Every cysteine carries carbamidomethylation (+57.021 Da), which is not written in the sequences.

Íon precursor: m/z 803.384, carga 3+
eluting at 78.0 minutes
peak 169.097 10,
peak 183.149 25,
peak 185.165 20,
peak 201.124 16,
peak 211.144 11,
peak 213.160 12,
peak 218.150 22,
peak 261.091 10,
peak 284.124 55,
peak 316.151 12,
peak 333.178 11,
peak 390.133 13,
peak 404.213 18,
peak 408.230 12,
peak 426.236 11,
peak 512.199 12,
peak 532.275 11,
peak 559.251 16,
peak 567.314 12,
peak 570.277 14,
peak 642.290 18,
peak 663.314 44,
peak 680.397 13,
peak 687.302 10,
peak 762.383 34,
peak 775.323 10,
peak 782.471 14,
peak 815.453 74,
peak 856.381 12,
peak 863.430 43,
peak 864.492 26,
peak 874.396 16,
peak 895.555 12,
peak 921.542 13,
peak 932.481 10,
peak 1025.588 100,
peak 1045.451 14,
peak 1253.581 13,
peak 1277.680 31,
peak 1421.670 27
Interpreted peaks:
mz,ion
218.15,y2
333.18,y3
404.21,y4
532.28,y5
663.31,y6
762.38,y7
863.43,y8
1253.58,y11
1421.67,y13
213.16,b2
874.40,b8
201.12,y2-17
316.15,y3-17
856.38,b8-18
185.17,a2
284.12,int. PAD
559.25,int. PADFQ
Ranking:
* VLSDDWSAIPADFQTVMQADAK: probable
PTMs: none
Theoretical neutral mass: 2407.1366 Da
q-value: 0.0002
Source protein: 1-deoxy-D-xylulose 5-phosphate reductoisomerase (dxr, A0A0B7GUM0)

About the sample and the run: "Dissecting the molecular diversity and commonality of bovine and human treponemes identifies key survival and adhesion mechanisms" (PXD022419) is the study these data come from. Conditions of this sample: organism: Treponema phagedenis; material: cell pellet. The enzyme used for digestion was trypsin. Instrument for these spectra: Q Exactive.